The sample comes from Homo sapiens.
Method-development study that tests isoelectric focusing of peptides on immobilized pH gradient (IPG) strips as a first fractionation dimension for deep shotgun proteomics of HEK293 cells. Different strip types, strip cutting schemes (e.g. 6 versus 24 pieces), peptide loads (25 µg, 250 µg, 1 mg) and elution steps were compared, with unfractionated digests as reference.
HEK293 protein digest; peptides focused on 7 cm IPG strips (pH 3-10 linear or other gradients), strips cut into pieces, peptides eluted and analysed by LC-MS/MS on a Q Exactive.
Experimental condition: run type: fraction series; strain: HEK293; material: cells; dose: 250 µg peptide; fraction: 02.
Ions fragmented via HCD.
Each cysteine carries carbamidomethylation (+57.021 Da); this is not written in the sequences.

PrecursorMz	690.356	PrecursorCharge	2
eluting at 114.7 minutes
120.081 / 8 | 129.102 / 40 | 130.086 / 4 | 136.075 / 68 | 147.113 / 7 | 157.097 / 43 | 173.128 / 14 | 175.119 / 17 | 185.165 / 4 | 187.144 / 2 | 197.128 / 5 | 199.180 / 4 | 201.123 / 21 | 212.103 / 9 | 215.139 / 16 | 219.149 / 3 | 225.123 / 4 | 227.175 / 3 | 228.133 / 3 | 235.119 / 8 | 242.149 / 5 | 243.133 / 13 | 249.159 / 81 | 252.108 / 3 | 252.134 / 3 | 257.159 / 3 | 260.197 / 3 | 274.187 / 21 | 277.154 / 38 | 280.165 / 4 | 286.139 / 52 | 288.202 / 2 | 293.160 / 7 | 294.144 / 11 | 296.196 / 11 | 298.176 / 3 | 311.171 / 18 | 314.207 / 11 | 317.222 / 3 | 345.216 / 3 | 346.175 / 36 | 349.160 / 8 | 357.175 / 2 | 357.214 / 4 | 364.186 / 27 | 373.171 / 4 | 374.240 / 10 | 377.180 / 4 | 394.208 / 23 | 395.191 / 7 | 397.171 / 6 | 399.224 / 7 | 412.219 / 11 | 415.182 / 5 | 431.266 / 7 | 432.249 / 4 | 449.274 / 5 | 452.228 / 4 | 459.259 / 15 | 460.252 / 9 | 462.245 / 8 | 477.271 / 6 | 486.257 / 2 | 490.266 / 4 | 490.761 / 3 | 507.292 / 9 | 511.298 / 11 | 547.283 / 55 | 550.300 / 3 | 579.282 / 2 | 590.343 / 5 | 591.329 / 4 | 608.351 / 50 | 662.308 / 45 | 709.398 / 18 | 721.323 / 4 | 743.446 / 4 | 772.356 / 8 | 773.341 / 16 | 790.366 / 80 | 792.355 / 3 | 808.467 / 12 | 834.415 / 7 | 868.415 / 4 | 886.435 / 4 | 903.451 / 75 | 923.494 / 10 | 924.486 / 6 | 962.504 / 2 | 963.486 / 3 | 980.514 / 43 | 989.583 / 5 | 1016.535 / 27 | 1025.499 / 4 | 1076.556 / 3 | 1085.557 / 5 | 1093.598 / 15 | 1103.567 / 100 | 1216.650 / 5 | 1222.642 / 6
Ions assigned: {"y1": 175.119, "y2": 274.187, "y4": 460.252, "y5": 547.283, "y6": 662.308, "y7": 790.366, "y8": 903.451, "y8^2+": 452.228, "y9": 1016.535, "y10": 1103.567, "y11": 1216.650, "b2": 277.154, "b3": 364.186, "b4": 477.271, "y2-NH3": 257.159, "y7-H2O": 772.356, "y7-NH3": 773.341, "y10-H2O": 1085.557, "b3-H2O": 346.175, "b4-H2O": 459.259, "a2": 249.159, "a4": 449.274, "internal LS-CO": 173.128, "internal LL-CO": 199.180, "internal LS": 201.123, "internal LL": 227.175, "internal LQ": 242.149, "internal GEV": 286.139, "internal LSL-H2O": 296.196, "internal LSL": 314.207, "internal LQD": 357.175, "internal SGEV": 373.171, "imm(Y)": 136.075}
Candidate peptides: {"YLSLLQDSGEVR": 0.99}
PTMs: none
Molecular formula: C60H98N16O21
Calculated monoisotopic mass: 1378.7092 Da
Share of listed intensity explained: 60%
Organism: Homo sapiens